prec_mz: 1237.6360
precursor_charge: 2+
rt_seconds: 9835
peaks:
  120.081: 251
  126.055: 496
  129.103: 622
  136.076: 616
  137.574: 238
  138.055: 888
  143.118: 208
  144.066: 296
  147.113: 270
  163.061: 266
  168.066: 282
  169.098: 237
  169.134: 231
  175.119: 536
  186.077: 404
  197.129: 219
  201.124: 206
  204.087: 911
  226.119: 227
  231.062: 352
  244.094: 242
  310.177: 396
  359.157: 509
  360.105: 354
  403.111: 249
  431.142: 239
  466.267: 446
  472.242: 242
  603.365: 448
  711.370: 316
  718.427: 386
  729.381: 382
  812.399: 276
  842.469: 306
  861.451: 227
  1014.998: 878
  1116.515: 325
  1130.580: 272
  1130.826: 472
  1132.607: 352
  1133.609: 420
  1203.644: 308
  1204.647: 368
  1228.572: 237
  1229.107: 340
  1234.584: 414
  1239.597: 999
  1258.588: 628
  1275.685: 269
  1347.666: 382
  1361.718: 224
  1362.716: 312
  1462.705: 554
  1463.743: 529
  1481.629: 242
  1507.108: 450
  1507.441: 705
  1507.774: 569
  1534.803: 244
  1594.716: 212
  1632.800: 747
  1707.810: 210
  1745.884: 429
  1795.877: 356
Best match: DKDIGTVIGIDLGTTYSC[+57.0215]VGVYK 99%
Theoretical neutral mass: 2473.2410 Da | Error: +6.6 ppm | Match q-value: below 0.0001 | Order not shown by the fragments: D1-D3, G5-V7, G9-I10, G13-Y16, S17-V19, G20-V21
Fragment annotation: y1-H2O = 129.103, Imm-Y = 136.076, y1 = 147.113, b2-H2O = 226.119, y2 = 310.177, b3 = 359.157, y4 = 466.267, b4 = 472.242, b7-H2O = 711.370, b7 = 729.381, y7 = 812.399, b8 = 842.469, y11 = 1234.584, y12 = 1347.666, y13 = 1462.705, y15 = 1632.800, y16 = 1745.884
Likely co-fragmented peptide: DDGDYIC[+57.0215]TATSAAGTIEEPFAIR/2 at m/z 1237.07, with y1 = 175.119, b2 = 231.062, b4 = 403.111, y5 = 603.365, y7 = 861.451, y10 = 1132.607, y11 = 1203.644, y13 = 1361.718

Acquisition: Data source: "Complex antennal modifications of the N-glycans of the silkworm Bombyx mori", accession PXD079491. The sample was sourced from Bombyx mori. Recorded for this sample: extract: HILIC glycopeptide enrichment, trypsin in-solution digest. Protein digestion was performed with trypsin. Instrument: Q Exactive HF, HCD.